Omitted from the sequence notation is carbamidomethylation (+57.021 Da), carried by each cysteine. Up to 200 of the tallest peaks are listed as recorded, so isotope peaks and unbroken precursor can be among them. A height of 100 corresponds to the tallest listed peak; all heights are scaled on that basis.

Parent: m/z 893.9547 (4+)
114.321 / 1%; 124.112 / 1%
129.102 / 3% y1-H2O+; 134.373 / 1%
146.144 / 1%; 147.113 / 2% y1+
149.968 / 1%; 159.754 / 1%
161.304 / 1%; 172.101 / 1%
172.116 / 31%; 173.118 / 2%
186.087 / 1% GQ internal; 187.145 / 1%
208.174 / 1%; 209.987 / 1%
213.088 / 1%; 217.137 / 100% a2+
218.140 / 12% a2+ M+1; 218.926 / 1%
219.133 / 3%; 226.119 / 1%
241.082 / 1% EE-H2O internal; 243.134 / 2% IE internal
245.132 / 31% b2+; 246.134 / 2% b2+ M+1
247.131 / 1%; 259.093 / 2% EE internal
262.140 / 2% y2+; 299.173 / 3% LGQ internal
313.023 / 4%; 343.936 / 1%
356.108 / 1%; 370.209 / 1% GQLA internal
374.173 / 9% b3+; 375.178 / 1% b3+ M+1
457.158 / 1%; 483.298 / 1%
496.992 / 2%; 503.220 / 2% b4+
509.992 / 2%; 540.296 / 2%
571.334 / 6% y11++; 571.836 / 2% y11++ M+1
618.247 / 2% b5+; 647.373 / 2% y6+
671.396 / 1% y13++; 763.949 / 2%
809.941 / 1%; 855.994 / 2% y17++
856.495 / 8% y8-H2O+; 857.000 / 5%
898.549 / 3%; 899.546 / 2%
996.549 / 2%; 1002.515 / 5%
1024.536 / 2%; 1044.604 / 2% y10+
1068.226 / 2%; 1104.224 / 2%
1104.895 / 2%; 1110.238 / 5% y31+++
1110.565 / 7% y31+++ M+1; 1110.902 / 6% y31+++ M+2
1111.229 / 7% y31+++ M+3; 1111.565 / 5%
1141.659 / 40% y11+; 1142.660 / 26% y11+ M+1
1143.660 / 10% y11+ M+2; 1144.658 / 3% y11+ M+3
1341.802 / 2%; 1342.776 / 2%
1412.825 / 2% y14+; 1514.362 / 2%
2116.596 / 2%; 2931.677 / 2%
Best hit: MIEEDTEEEEEKASVLGQLASLPGLNLGSLKDK, 90%
PTMs: none
Calculated mass: 3571.7815 Da
Mass error: +2.3 ppm
Bonds covered: 12 of 32
Protein match: Complexin-3 (CPLX3, Q8WVH0)
Location: 108-140
Stretches of unproven order: M1-I2, T6-L16, G17-L19, S21-L22, G24-L27, G28-K31

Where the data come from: Source organism: Homo sapiens. Digestion was done with trypsin. Fragmentation mode: HCD.